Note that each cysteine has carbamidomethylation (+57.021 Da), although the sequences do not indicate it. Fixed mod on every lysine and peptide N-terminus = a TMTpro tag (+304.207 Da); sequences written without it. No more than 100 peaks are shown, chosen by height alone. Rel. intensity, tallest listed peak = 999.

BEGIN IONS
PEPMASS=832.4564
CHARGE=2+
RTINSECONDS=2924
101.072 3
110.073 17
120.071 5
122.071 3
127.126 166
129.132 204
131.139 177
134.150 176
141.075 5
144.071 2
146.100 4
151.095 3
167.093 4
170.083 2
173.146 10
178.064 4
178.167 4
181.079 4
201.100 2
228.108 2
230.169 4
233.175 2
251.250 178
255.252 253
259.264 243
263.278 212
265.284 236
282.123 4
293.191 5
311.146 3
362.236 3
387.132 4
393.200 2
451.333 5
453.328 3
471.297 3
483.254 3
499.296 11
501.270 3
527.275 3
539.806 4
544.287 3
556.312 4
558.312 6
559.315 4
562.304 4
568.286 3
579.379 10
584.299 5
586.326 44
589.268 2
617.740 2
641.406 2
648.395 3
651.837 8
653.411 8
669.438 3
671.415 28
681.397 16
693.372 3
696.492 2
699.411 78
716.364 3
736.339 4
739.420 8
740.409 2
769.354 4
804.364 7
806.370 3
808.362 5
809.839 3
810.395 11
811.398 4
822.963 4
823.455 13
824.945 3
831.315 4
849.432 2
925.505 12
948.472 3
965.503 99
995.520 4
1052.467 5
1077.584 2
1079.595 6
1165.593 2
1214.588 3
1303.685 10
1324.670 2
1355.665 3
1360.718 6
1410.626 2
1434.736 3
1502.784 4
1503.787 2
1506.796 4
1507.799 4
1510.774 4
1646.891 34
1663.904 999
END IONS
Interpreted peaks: y2 579.379, y5 965.503, y5++ 483.254, y8++ 651.837, b1 362.236, b2 499.296, b3 586.326, b4 699.411, b6 925.505, y5-NH3 948.472, b4-H2O 681.397, a2 471.297, a4 671.415, precursor-H2O++ 823.455, precursor 1663.904, immonium Q 101.072, immonium H 110.073, tag reporter 127.126, tag reporter 129.132, tag reporter 131.139, tag reporter 134.150
Proposed sequence: GHSIPECQK
Confidence in the match: strong, 90%
Modifications: only the fixed ones
Calculated monoisotopic mass: 1662.9009 Da
Share of listed intensity explained: 59%
Backbone bonds with an ion: 6 of 8
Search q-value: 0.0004
From protein: Citrate synthase (Cs, A0A9J7F5P3)
Protein's organism: Cricetulus griseus
Measured neutral mass: 1662.898 Da
Residues whose order the peaks leave open: P5-E6, Q8-K9

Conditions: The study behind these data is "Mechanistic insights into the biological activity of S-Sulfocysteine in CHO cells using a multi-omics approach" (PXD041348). Species sampled: Cricetulus griseus. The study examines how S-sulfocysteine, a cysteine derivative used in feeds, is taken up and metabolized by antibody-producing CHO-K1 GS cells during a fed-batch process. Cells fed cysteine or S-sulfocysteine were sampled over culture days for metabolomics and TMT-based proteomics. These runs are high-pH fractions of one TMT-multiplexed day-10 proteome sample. Recorded for this sample: run type: fraction series; strain: CHO-K1 GS; material: cells; extract: tryptic peptides, high pH reversed-phase fraction; fraction: fraction 2. Digestion was done with trypsin. Mass spectrometer: timsTOF Pro.